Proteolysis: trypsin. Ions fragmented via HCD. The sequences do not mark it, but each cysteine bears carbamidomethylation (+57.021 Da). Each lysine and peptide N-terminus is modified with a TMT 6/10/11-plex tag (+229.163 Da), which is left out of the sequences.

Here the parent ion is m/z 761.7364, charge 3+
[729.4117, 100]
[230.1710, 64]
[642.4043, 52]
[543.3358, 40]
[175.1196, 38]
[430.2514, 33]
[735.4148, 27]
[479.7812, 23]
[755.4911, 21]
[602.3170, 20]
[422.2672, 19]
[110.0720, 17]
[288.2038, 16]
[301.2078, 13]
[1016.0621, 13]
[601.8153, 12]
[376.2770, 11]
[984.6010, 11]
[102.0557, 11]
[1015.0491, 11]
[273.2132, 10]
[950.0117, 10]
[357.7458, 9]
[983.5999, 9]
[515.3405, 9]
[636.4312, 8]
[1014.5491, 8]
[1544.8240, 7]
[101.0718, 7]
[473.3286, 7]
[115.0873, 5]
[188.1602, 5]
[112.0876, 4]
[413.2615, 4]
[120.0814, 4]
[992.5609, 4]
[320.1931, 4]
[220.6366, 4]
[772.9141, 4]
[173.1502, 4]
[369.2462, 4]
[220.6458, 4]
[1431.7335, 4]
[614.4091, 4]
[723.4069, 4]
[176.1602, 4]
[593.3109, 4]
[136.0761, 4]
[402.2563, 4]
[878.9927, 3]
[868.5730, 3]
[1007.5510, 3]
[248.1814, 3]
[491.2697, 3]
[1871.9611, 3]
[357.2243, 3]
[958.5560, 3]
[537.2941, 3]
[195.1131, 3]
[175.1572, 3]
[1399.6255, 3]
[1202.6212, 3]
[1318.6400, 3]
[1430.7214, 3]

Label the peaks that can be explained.
175.1196 is y1 | 288.2038 is y2 | 301.2078 is b1 | 430.2514 is b2 | 543.3358 is b3 | 642.4043 is b4 | 755.4911 is b5 | 868.5730 is b6 | 983.5999 is b7 | 357.2243 is y3-H3PO4 | 357.7458 is y4-H3PO4²⁺ | 422.2672 is y5-H3PO4²⁺ | 958.5560 is y6-H3PO4 | 479.7812 is y6-H3PO4²⁺ | 537.2941 is y7-H3PO4²⁺ | 1202.6212 is y8-H3PO4 | 601.8153 is y8-H3PO4²⁺ | 273.2132 is a1 | 402.2563 is a2 | 515.3405 is a3 | 614.4091 is a4 | 102.0557 is imm(E) | 112.0876 is imm(R-NH3) | 230.1710 is whole tag | 984.6010 is b7+i

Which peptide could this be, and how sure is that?
  AELVLIDEDDEKS(ph)LR (0.99)